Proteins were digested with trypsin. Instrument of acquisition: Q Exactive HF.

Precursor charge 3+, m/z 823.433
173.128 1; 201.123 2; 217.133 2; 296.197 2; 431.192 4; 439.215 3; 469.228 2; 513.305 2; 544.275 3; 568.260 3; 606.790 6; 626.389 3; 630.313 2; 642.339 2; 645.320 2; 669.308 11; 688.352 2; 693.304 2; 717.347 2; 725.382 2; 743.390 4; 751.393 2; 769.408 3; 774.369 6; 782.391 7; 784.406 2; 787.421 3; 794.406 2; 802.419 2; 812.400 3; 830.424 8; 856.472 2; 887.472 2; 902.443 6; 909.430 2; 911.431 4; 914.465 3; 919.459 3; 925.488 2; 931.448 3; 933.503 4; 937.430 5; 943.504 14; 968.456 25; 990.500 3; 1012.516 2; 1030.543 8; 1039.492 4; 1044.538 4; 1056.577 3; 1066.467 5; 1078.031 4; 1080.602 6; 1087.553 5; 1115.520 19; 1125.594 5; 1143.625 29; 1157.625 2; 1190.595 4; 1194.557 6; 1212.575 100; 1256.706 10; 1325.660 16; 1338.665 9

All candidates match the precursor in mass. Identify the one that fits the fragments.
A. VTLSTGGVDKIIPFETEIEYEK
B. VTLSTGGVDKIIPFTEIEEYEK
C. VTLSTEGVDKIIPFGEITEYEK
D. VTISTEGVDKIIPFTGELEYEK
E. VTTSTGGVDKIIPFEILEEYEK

Candidate C: VTLSTEGVDKIIPFGEITEYEK.

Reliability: high
Identified fragments: y3 439.215; y4 568.260; y5 669.308; y6 782.391; y7 911.431; y8 968.456; y9 1115.520; y10 1212.575; y10++ 606.790; y11 1325.660; y19++ 1078.031; b2 201.123; b7 688.352; b8 787.421; b9 902.443; b10 1030.543; b11 1143.625; b12 1256.706; y10-H2O 1194.557; b3-H2O 296.197; b8-H2O 769.408; a2 173.128; internal-PFGE 431.192; internal-PFGEI 544.275; internal-PFGEIT 645.320